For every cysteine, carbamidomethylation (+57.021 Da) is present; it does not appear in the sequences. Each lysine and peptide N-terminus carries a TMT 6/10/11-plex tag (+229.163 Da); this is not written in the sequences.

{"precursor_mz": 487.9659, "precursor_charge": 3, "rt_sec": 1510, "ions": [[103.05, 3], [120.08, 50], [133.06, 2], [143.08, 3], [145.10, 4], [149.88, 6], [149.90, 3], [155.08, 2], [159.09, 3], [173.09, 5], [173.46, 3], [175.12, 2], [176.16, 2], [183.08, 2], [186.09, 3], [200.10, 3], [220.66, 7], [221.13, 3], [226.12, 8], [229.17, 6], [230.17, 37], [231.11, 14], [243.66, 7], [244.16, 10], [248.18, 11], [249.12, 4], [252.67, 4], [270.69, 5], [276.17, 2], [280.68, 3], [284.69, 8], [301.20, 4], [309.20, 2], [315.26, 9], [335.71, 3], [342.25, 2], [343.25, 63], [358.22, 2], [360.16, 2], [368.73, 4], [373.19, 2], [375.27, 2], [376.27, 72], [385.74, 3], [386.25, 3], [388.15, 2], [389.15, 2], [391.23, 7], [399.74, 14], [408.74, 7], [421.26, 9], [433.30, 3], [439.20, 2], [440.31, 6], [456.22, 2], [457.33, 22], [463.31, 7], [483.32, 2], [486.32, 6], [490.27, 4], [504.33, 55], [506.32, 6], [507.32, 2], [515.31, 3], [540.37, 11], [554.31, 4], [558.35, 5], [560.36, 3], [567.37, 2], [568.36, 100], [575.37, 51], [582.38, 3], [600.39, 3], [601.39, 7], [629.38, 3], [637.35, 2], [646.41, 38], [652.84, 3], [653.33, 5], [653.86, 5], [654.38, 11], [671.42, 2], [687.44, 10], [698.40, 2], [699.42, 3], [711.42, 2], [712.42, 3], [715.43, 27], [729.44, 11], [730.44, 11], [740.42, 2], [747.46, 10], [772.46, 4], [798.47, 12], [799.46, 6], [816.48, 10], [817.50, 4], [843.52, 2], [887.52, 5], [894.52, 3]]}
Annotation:
m/z 376.27: y1 +K
m/z 504.33: y2 +Q
m/z 252.67: y2^2
m/z 575.37: y3 +A
m/z 646.41: y4 +A
m/z 747.46: y5 +T
m/z 894.52: y6 +F
m/z 343.25: b1 +L
m/z 440.31: b2 +P
m/z 568.36: b3 +Q
m/z 715.43: b4 +F
m/z 816.48: b5 +T
m/z 887.52: b6 +A
m/z 486.32: y2-H2O
m/z 244.16: y2-NH3^2
m/z 558.35: y3-NH3
m/z 629.38: y4-NH3
m/z 698.40: b4-NH3
m/z 798.47: b5-H2O
m/z 799.46: b5-NH3
m/z 315.26: a1
m/z 540.37: a3
m/z 687.44: a4
m/z 143.08: internal AA
m/z 145.10: internal TA-CO
m/z 155.08: internal TA-H2O
m/z 173.09: internal TA
m/z 200.10: internal AQ
m/z 221.13: internal FT-CO
m/z 226.12: internal PQ
m/z 231.11: internal FT-H2O
m/z 249.12: internal FT
m/z 373.19: internal PQF
m/z 120.08: immonium F
m/z 230.17: cleaved tag
Sequence: LPQFTAAQK, 99%
Modified residues: only the fixed ones | Theoretical neutral mass: 1460.8757 Da | Backbone bonds with an ion: 8 of 8 | Order not shown by the fragments: none

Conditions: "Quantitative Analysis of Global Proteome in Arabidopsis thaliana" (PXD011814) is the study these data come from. Sample species: Arabidopsis thaliana. Conditions of this sample: material: seedling. Enzymatic digestion was performed using trypsin. Setup: Q Exactive, HCD.